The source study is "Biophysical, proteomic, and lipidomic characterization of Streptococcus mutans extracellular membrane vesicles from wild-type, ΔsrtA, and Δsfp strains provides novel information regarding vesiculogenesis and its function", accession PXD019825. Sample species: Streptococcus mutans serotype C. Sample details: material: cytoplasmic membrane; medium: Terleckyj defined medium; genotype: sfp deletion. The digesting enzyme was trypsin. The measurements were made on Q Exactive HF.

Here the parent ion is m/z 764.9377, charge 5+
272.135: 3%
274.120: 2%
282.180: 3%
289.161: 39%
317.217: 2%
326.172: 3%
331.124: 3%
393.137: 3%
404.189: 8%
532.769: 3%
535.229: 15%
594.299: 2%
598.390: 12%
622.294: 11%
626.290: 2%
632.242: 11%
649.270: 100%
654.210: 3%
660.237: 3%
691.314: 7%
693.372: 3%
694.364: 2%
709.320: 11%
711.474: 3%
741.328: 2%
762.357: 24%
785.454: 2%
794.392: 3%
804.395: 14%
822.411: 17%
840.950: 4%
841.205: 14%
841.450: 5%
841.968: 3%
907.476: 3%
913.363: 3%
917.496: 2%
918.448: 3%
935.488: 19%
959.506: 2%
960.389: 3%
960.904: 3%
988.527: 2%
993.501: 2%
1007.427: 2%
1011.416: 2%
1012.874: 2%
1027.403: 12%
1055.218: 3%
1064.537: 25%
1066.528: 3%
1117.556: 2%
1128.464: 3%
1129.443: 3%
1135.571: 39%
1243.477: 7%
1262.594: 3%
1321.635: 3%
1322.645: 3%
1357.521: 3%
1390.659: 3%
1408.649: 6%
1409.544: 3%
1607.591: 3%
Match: AANDHLSILEAWSYNDTPYLHDDGDNMINMDNR 90%
Elemental formula: C162H238N46O58S2
Theoretical neutral mass: 3819.6530 Da
Intensity explained: 74%
Bonds covered: 15 of 32
Protein: Glucosyltransferase-SI (gtfC, P13470)
Position in protein: 506-538
Species: Streptococcus mutans
Stretches of unproven order: A1-L6, S13-T17, P18-H21, D22-D25, N26-M27, N32-R33
Assigned peaks: y2-NH3 (272.135); WS internal (274.120); y2 (289.161); NDT internal (331.124); YND internal (393.137); y3 (404.189); b10++ (532.769); y4 (535.229); a6 (594.299); b6 (622.294); PYLHD internal (626.290); y5-NH3 (632.242); y5 (649.270); b7-H2O (691.314); b7 (709.320); y6 (762.357); b8-H2O (804.395); b8 (822.411); b9-H2O (917.496); b9 (935.488); y16++ (960.389); y8 (1007.427); b10 (1064.537); b11-H2O (1117.556); b11 (1135.571); b12 (1321.635); b12 13C (1322.645); b13-H2O (1390.659); y12 (1409.544)